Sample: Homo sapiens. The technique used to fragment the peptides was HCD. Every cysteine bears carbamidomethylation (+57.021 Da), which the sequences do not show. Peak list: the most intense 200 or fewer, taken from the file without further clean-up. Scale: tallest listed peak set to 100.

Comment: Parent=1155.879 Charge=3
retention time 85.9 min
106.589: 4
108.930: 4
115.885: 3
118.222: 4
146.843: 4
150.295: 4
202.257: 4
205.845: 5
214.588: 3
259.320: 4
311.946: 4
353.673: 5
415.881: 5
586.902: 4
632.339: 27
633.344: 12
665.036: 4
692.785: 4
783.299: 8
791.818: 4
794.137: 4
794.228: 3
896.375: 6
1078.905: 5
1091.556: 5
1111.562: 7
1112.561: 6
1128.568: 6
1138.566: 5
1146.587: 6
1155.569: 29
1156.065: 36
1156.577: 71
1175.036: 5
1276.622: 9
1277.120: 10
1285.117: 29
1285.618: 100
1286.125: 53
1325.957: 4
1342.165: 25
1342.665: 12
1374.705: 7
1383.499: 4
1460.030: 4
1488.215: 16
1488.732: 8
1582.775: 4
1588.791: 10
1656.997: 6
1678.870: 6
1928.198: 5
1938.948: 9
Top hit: GSCSVEYIPYEAGTYSLNVTYGGHQ[Deamidated]VPGSPFK
Confidence in the match: 45%
Other contenders: GSCSVEYIPYEAGTYSLN[Deamidated]VTYGGHQVPGSPFK, 15%; something else, 40%
The doubt is over which residue is modified.
Annotation (best match): 1285.618 y(24)++, 1286.125 y(24)++ iso1, 632.339 y(6), 1342.165 y(25)++, 1488.215 y(27)++, 1342.665 y(25)++ iso1, 633.344 y(6) iso1, 1277.120 y(24)-H2O++ iso1, 1588.791 y(15), 1276.622 y(24)-H2O++, 783.299 b(7), 1111.562 y(11), 896.375 b(8), 1112.561 y(11) iso1